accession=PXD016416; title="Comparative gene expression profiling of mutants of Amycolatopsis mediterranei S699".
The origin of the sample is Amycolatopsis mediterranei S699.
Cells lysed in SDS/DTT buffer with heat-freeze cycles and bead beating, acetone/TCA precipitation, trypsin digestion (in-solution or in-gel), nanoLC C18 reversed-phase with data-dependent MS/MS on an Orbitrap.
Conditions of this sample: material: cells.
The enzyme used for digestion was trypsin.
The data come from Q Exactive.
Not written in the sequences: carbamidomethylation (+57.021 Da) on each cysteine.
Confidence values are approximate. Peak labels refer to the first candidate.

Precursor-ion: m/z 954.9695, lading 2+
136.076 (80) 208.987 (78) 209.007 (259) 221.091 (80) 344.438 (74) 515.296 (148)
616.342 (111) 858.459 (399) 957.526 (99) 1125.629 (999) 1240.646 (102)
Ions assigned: 515.296 y5; 616.342 y6 +T; 858.459 y8 +LE; 957.526 y9 +V; 1125.629 y11 +PA; 1240.646 y12 +D; 221.091 b2 +YG; 136.076 imm. Y
Candidate sequences:
* YGLGDYDPAVLETPAATR 90%
Monoisotopic mass: 1907.9265 Da | Error: -1.1 ppm | Explained intensity: 83% | Bonds covered: 7 of 17 | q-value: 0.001 | Species: Amycolatopsis mediterranei | Specificity: one end was not made by the enzyme | Order not fixed by the main ion series: Y1-G2, L3-Y6, P8-A9, L11-E12, P14-R18